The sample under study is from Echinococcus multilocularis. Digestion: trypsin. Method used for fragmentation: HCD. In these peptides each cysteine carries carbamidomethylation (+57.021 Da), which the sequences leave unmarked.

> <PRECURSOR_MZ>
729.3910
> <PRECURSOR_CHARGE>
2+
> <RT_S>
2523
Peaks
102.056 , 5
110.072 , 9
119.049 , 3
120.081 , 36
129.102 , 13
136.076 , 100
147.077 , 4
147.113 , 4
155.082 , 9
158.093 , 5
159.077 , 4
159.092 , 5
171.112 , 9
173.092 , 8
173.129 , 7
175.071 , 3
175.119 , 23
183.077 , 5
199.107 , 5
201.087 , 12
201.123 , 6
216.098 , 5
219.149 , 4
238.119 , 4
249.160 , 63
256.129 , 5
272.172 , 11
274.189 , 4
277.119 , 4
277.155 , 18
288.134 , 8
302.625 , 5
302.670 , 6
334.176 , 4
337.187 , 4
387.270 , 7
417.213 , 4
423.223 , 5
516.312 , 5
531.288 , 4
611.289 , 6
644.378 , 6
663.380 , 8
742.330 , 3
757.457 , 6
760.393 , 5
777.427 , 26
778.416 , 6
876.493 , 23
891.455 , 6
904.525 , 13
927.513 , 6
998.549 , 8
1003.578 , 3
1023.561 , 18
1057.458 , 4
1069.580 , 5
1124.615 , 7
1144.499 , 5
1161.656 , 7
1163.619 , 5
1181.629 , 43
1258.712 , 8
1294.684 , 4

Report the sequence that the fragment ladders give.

The 2+ precursor at m/z 729.3910 corresponds to a neutral mass of 1456.767 Da.

y series read C-terminus first; origin at water plus a proton (19.018):
y1 175.119: +156.101 = R
y2 274.189: +99.070 = V
y3 387.270: +113.081 = L/I
y4 516.312: +129.042 = E
y5 663.380: +147.068 = F
y6 777.427: +114.047 = N
y7 876.493: +99.066 = V
y8 1023.561: +147.068 = F
y9 1124.615: +101.054 = T
y10 1181.629: +57.014 = G
The whole peptide (MH+) lies 276.15 above the last y ion, matching maybe L/I + Y; order not shown

b ions, from the N-terminus, starting at a proton (1.007):
b2 277.155: +276.148 = maybe L/I + Y; order not shown
b3 334.176: +57.021 = G

These steps get as far as [276.148]GTFVNFELVR, leaving the gaps open. Each L may be isoleucine.

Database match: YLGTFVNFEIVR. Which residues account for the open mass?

276.148: YL, 276.147 by calculation
The peptide's calculated mass is 1456.771 Da.

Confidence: almost certain, 99%
Labelled peaks:
136.076 Imm-Y
249.160 a2
1181.629 y10
120.081 Imm-F
777.427 y6
175.119 y1
876.493 y7
1023.561 y8
277.155 b2
171.112 int LG
663.380 y5
1124.615 y9
387.270 y3
102.056 Imm-E
1163.619 y10-H2O
760.393 y6-NH3
158.093 y1-NH3
516.312 y4
159.077 int GT
274.189 y2
334.176 b3
277.119 int FE
417.213 b4-H2O
Further peaks fit a co-eluting peptide: EALSSDLMGMFEK (2+, m/z 729.34): y1 147.113, b2 201.087, y3 423.223, y5 611.289, y6 742.330, y10 1144.499